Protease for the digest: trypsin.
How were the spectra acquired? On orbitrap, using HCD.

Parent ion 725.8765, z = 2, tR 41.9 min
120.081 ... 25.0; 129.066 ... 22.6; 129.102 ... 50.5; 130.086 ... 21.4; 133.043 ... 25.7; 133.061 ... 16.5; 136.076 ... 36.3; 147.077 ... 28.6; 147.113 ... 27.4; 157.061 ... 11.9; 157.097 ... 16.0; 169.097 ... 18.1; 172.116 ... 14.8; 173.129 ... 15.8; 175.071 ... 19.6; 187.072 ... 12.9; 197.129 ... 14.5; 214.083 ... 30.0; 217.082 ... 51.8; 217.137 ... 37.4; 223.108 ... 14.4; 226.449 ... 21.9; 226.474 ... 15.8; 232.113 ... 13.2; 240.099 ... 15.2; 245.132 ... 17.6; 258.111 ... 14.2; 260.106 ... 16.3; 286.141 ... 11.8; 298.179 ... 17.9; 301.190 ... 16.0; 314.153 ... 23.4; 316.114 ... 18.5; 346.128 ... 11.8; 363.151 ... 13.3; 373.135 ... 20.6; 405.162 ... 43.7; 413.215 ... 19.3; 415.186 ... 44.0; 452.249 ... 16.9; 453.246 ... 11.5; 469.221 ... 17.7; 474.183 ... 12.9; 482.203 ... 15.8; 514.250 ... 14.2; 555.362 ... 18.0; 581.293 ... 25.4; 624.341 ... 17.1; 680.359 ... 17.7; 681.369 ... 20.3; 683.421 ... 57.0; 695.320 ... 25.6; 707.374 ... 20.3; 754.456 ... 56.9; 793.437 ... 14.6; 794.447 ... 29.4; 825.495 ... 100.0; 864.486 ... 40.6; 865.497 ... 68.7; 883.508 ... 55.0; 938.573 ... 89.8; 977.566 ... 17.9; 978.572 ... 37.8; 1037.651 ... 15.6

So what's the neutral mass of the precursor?
1449.738 Da = 2 × (m/z − 1.00728).

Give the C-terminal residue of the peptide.
Lysine (K).

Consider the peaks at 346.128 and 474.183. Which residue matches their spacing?
The spacing of 128.055 matches glutamine (Q), whose residue mass is 128.059.

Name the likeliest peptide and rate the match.
TDEQLALVEAYAK
Conf.: 99%

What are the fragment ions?
| m/z | ion |
|---|---|
| 129.102 | y1-H2O |
| 130.086 | y1-NH3 |
| 136.076 | imm. Y |
| 147.113 | y1 |
| 217.082 | b2 |
| 346.128 | b3 |
| 452.249 | y4 |
| 474.183 | b4 |
| 581.293 | y5 |
| 680.359 | y6 |
| 793.437 | y7 |
| 864.486 | y8 |
| 977.566 | y9 |
Probably mixed in: VGEEVIAAGAPLGLR [z=2] - b2 157.097, b3 286.141, b5 514.250, y5 555.362, y7 683.421, y8 754.456, y9 825.495, y10 938.573, y11 1037.651